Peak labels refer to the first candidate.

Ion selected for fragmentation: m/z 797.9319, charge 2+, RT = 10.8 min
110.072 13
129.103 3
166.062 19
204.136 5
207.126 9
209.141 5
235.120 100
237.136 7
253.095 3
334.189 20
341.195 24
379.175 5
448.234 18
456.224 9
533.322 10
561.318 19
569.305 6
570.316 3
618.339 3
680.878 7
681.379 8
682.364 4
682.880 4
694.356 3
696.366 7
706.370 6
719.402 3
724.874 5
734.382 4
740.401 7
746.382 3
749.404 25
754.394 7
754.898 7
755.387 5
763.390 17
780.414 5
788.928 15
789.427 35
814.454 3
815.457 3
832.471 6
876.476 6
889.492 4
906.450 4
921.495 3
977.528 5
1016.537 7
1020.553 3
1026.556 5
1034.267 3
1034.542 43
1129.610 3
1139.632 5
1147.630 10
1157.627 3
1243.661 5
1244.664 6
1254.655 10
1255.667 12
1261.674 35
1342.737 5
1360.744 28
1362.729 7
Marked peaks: 204.136 = y2 | 341.195 = y3 | 456.224 = y4 | 569.305 = y5 | 706.370 = y6 | 763.390 = y7 | 876.476 = y8 | 977.528 = y9 | 1034.542 = y10 | 1147.630 = y11 | 1261.674 = y12 | 1360.744 = y13 | 680.878 = y13 2+ | 749.404 = y14 2+ | 235.120 = b2 | 334.189 = b3 | 448.234 = b4 | 561.318 = b5 | 618.339 = b6 | 832.471 = b8 | 889.492 = b9 | 1026.556 = b10 | 1139.632 = b11 | 570.316 = b11 2+ | 1254.655 = b12 | 696.366 = b13 2+ | 724.874 = b14 2+ | 129.103 = y1-H2O | 1016.537 = y10-H2O | 1129.610 = y11-H2O | 1243.661 = y12-H2O | 1342.737 = y13-H2O | 740.401 = y14-H2O 2+ | 814.454 = b8-H2O | 207.126 = a2 | 533.322 = a5 | 788.928 = p-H2O 2+ | 789.427 = p-NH3 2+ | 209.141 = int. HV-CO | 237.136 = int. HV | 253.095 = int. DH | 110.072 = immonium H | 681.379 = y13 2+ 13C | 1244.664 = y12-H2O 13C | 1255.667 = b12 13C
Leading candidate: PHVNIGTIGHIDHGK
Reliability: 0.99
Alternatives: none in contention
Mods: none
Precursor mass error: +7.3 ppm
Bonds covered: 14 of 14
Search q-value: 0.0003
Order not shown by the fragments: none

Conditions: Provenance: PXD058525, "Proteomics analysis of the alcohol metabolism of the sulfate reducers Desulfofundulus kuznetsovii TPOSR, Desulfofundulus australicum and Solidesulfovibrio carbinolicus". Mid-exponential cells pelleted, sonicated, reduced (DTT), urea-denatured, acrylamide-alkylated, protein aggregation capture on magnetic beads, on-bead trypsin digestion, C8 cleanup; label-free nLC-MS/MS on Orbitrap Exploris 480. Proteins were digested with trypsin. Spectra were acquired by HCD fragmentation; the instrument was Orbitrap Exploris 480.